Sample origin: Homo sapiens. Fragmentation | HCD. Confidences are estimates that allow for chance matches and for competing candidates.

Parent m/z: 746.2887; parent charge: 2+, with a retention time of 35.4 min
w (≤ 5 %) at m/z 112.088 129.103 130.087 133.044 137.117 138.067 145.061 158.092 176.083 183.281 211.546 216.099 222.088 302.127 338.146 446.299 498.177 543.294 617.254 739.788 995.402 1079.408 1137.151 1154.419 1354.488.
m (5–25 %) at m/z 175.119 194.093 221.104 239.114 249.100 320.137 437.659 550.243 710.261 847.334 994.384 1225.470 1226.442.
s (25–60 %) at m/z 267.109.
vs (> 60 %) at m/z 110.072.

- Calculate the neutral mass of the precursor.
  Neutral mass: 1490.563 Da; formula: (m/z − 1.00728) × 2.

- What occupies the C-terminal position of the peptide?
  Arginine, symbol R.

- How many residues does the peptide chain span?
  Its length is 11 residues.

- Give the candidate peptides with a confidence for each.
  HEAC(cam)FHC(cam)SQC(cam)R (confidence 99%)

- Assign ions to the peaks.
  immonium H	110.072
immonium R-NH3	112.088
immonium C(cam)	133.044
y1-NH3	158.092
y1	175.119
internal-SQ	216.099
a2	239.114
b2-H2O	249.100
b2	267.109
b3-H2O	320.137
b3	338.146
b4	498.177
y4	550.243
y5	710.261
y6	847.334
y7	994.384
y8	1154.419
y9	1225.470
y10	1354.488

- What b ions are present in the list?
  b2, b3 and b4.

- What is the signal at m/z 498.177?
  The ion b4 gives the peak at m/z 498.177; it corresponds to the first 4 residues (HEAC), charge 1+.

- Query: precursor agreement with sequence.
  That is an error of +1.8 ppm, since the calculated m/z is 746.2874.

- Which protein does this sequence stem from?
  Four and a half LIM domains protein 2 (FHL2, Q14192), residues 62 to 72.